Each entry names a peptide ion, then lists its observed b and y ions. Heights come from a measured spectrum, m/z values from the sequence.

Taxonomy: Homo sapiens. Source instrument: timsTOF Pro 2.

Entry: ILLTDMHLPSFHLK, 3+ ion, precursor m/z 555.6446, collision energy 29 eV
227.175 : 163 "b2"
260.197 : 333 "y2"
397.256 : 287 "y3"
412.720 : 341 "b7(2+)"
489.780 : 449 "y8(2+)"
544.324 : 186 "y4"
555.300 : 318 "y9(2+)"
612.813 : 341 "y10(2+)"
631.356 : 85 "y5"
663.337 : 472 "y11(2+)"
719.879 : 999 "y12(2+)"
728.409 : 325 "y6"
776.421 : 325 "y13(2+)"
841.493 : 418 "y7"
978.552 : 302 "y8"

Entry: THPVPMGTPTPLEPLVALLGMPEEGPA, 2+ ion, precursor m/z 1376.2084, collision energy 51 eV
435.235 : 692 "b4"
599.267 : 999 "y6"
787.329 : 794 "y8"
900.413 : 282 "y9"
1084.534 : 563 "y11"

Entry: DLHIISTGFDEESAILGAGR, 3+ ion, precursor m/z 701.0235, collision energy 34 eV
237.145 : 400 "y5(2+)"
303.178 : 174 "y3"
360.199 : 819 "y4"
366.177 : 425 "b3"
473.283 : 999 "y5"
479.261 : 541 "b4"
492.761 : 322 "b9(2+)"
550.275 : 348 "b10(2+)"
559.278 : 148 "y11(2+)"
586.367 : 722 "y6"
592.345 : 432 "b5"
614.796 : 851 "b11(2+)"
657.404 : 316 "y7"
661.323 : 445 "y13(2+)"
679.317 : 806 "b12(2+)"
679.377 : 161 "b6"
711.847 : 277 "y14(2+)"
722.833 : 606 "b13(2+)"
744.436 : 412 "y8"
758.352 : 71 "b14(2+)"
780.425 : 200 "b7"
837.446 : 400 "b8"
871.436 : 180 "b16(2+)"
873.479 : 71 "y9"
899.947 : 71 "b17(2+)"
984.515 : 271 "b9"
1099.542 : 129 "b10"
1117.548 : 71 "y11"
1228.584 : 71 "b11"

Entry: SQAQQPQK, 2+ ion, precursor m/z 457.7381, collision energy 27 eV
216.098 : 999 "b2"
372.224 : 826 "y3"
500.283 : 876 "y4"
543.252 : 296 "b5"
628.341 : 123 "y5"
640.305 : 469 "b6"
699.378 : 740 "y6"
768.363 : 530 "b7"
827.437 : 123 "y7"

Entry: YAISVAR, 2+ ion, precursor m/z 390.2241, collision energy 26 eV
235.108 : 113 "b2"
246.156 : 156 "y2"
345.224 : 165 "y3"
432.257 : 999 "y4"
545.341 : 717 "y5"
616.378 : 321 "y6"

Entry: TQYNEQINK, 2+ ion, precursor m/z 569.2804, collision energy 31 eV
230.114 : 500 "b2"
261.156 : 822 "y2"
374.240 : 774 "y3"
393.177 : 725 "b3"
502.298 : 709 "y4"
507.220 : 951 "b4"
631.341 : 677 "y5"
745.384 : 693 "y6"
764.321 : 725 "b6"
877.405 : 177 "b7"
908.447 : 999 "y7"

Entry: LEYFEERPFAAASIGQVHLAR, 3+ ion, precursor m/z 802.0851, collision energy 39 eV
243.134 : 571 "b2"
246.156 : 610 "y2"
390.727 : 960 "y7(2+)"
406.197 : 324 "b3"
490.785 : 869 "y9(2+)"
496.299 : 130 "y4"
526.304 : 493 "y10(2+)"
553.266 : 143 "b4"
561.823 : 739 "y11(2+)"
595.367 : 156 "y5"
597.341 : 467 "y12(2+)"
641.809 : 441 "b10(2+)"
677.327 : 714 "b11(2+)"
682.308 : 726 "b5"
712.846 : 623 "b12(2+)"
719.402 : 558 "y14(2+)"
723.426 : 324 "y6"
756.362 : 285 "b13(2+)"
780.448 : 999 "y7"
797.452 : 480 "y15(2+)"
811.351 : 156 "b6"
861.974 : 402 "y16(2+)"
893.532 : 441 "y8"
905.444 : 493 "b16(2+)"
926.495 : 636 "y17(2+)"
954.978 : 143 "b17(2+)"
967.452 : 311 "b7"
980.564 : 298 "y9"
1000.029 : 130 "y18(2+)"
1023.508 : 571 "b18(2+)"
1051.601 : 272 "y10"
1081.561 : 298 "y19(2+)"
1122.638 : 143 "y11"
1146.082 : 350 "y20(2+)"

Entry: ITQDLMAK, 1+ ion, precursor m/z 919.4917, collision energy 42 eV
349.190 : 390 "y3"
458.225 : 559 "b4"
462.274 : 169 "y4"
571.309 : 813 "b5"
577.301 : 186 "y5"
702.349 : 999 "b6"
773.386 : 457 "b7"

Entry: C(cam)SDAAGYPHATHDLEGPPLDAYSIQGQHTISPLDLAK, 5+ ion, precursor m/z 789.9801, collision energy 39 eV
218.150 : 999 "y2"
248.070 : 110 "b2"
331.234 : 430 "y3"
363.097 : 549 "b3"
434.134 : 380 "b4"
446.261 : 290 "y4"
505.171 : 410 "b5"
547.814 : 609 "y10(2+)"
562.193 : 759 "b6"
566.230 : 100 "b11(2+)"
611.843 : 470 "y11(2+)"
640.354 : 470 "y12(2+)"
656.398 : 100 "y6"
692.273 : 639 "b13(2+)"
704.383 : 390 "y13(2+)"
725.256 : 400 "b7"
743.430 : 539 "y7"
748.815 : 430 "b14(2+)"
760.925 : 539 "y14(2+)"
804.441 : 420 "y15(2+)"
813.336 : 529 "b15(2+)"
841.847 : 769 "b16(2+)"
856.514 : 569 "y8"
885.973 : 480 "y16(2+)"
890.373 : 529 "b17(2+)"
921.491 : 569 "y17(2+)"
957.562 : 380 "y9"
979.005 : 340 "y18(2+)"
995.442 : 300 "b19(2+)"
1084.073 : 240 "y20(2+)"
1094.620 : 240 "y10"
1225.632 : 210 "y23(2+)"

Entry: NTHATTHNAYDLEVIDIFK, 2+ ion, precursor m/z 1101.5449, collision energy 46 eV
353.157 : 922 "b3"
407.265 : 423 "y3"
424.194 : 999 "b4"
522.292 : 500 "y4"
626.289 : 826 "b6"
734.445 : 442 "y6"
763.348 : 596 "b7"
948.428 : 615 "b9"

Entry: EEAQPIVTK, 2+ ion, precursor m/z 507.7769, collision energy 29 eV
248.160 : 189 "y2"
259.092 : 125 "b2"
330.130 : 85 "b3"
347.229 : 197 "y3"
458.188 : 114 "b4"
460.313 : 149 "y4"
557.366 : 999 "y5"
668.325 : 98 "b6"
685.424 : 27 "y6"
756.461 : 313 "y7"
767.393 : 37 "b7"
885.504 : 104 "y8"

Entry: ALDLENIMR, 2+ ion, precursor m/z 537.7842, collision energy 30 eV
300.155 : 315 "b3"
306.159 : 215 "y2"
413.239 : 215 "b4"
419.243 : 130 "y3"
533.286 : 470 "y4"
542.282 : 250 "b5"
662.329 : 724 "y5"
775.413 : 504 "y6"
890.440 : 999 "y7"
1003.524 : 270 "y8"

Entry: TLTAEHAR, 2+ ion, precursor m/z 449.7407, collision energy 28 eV
215.139 : 193 "b2"
316.187 : 82 "b3"
383.215 : 432 "y3"
512.258 : 140 "y4"
583.295 : 263 "y5"
684.342 : 999 "y6"
797.426 : 169 "y7"